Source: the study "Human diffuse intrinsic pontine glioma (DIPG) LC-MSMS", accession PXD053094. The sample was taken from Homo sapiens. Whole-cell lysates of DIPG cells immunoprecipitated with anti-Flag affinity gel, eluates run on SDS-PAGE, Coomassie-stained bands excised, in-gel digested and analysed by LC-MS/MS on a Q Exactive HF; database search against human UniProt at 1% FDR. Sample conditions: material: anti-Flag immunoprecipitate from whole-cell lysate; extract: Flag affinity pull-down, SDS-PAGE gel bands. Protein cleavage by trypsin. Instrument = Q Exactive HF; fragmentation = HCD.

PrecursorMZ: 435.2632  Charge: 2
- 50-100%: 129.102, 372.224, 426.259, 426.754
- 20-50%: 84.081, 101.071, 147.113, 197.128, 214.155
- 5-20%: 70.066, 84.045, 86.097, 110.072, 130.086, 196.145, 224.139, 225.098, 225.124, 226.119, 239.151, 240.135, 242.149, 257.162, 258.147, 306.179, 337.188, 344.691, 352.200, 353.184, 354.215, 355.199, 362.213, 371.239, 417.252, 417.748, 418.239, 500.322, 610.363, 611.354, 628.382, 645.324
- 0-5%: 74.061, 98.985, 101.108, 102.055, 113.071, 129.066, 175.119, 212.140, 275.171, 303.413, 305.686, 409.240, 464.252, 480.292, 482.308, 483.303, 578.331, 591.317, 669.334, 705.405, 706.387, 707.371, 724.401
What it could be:
* QLQKPQK	99%
Molecular formula: C38H68N12O11
Theoretical neutral mass: 868.5131 Da
Precursor error: -1.4 ppm
Protein's organism: Homo sapiens
Observed mass: 868.512 Da
Fragment ions:
- parent-H2O++, 426.259
- parent-NH3++, 426.754
- y1-H2O, 129.102
- y3, 372.224
- a1, 101.071
- y1, 147.113
- imm K-NH3, 84.081
- a2, 214.155
- y5, 628.382
- y4, 500.322
- imm Q-NH3, 84.045
- b6++, 362.213
- internal PQ, 226.119
- y1-NH3, 130.086
- b2-H2O, 224.139
- y6++, 371.239
- y5-NH3, 611.354
- imm L/I, 86.097
- imm P, 70.066
- b3-NH3, 353.184
- b2-NH3, 225.124
- b2, 242.149
- y2-H2O, 257.162
- b3-H2O, 352.200
- y2-NH3, 258.147
- y5-NH3++, 306.179
- y3-H2O, 354.215
- y3-NH3, 355.199
- y4-H2O, 482.308
- b4-H2O, 480.292
- b6-H2O, 705.405
- y2, 275.171
- b6-NH3, 706.387
- imm K, 101.108
- b5-NH3, 578.331